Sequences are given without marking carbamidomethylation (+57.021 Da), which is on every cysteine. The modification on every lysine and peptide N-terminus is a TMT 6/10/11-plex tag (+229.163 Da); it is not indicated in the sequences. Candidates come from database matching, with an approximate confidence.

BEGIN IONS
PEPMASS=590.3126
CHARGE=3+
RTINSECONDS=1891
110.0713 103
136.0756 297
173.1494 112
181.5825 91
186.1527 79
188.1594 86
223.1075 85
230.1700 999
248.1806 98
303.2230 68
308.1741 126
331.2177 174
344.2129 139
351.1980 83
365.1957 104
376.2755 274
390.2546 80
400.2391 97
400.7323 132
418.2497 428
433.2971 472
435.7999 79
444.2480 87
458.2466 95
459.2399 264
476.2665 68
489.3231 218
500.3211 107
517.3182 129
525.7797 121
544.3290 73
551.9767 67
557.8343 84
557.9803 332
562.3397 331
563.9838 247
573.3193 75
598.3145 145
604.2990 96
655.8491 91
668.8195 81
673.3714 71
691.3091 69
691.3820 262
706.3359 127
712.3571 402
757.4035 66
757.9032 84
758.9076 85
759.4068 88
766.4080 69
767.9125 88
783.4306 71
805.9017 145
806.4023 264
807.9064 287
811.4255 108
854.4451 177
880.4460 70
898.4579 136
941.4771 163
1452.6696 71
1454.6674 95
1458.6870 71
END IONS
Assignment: NDRNVSYEEGK
Posterior probability: 99%
PTMs: only the fixed ones
Precursor error: +0.1 ppm
Matched intensity: 49%
Protein: Ras-related protein Rab-1B (PF3D7_0512600, A0A5K1K8H7)
Observed mass: 1767.916 Da
Order not shown by the fragments: none
Peaks accounted for:
136.0756	imm Y
230.1700	intact tag
308.1741	b3^2+
344.2129	b1
365.1957	b4^2+
376.2755	y1
433.2971	y2
458.2466	b6^2+
459.2399	b2
544.3290	y3-18
562.3397	y3
598.3145	b3-17
604.2990	b8^2+
655.8491	y9^2+
668.8195	b9^2+
673.3714	y4-18
691.3820	y4
712.3571	b4-17
811.4255	b5-17
854.4451	y5
898.4579	b6-17
941.4771	y6

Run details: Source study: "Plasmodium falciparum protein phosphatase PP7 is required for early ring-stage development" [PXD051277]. The biological material was derived from Plasmodium falciparum 3D7. Sample conditions: strain: 3D7 DiCre PP7-HA:loxP; material: schizonts (saponin-lysed parasite pellet); medium: RPMI 1640 with Albumax II in human erythrocytes; extract: SMOAC phosphopeptide enrichment, basic reversed-phase fractionation; tmt channels: vehicle (DMSO) vs rapamycin-induced PP7 disruption, 5 each; fraction: fraction 4. Digested with trypsin. The measurements used Orbitrap Eclipse as the mass spectrometer and HCD for fragmentation.